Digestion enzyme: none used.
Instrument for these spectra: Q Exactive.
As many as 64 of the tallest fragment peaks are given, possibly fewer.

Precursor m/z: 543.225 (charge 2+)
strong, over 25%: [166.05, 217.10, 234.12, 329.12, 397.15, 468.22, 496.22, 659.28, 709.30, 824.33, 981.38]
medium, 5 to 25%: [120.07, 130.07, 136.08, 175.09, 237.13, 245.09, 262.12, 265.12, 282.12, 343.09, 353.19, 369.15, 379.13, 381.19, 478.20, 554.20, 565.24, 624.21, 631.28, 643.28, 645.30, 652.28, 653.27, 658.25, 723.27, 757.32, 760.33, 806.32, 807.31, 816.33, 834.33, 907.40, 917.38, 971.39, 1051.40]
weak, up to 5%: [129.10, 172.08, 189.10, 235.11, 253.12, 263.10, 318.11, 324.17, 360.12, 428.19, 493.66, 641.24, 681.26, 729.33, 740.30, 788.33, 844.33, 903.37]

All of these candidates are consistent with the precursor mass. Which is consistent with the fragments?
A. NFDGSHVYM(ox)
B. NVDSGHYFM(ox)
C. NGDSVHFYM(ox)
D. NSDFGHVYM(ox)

NFDGSHVYM(ox) (A).

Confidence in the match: 99%
Fragment matches:
imm. Y 136.08
y1 166.05
a2 234.12
int(FD-CO) 235.11
int(HV) 237.13
b2-NH3 245.09
b2 262.12
int(FD) 263.10
y2-CH4SO 265.12
int(GSH) 282.12
int(SHV) 324.17
y2 329.12
b3-NH3 360.12
int(GSHV) 381.19
int(DGSH) 397.15
y3 428.19
y4 565.24
y6-CH4SO 645.30
y5 652.28
b6 658.25
y6 709.30
a7 729.33
b7-NH3 740.30
b7 757.32
y7-CH4SO 760.33
y7 824.33
b8-NH3 903.37
y8 971.39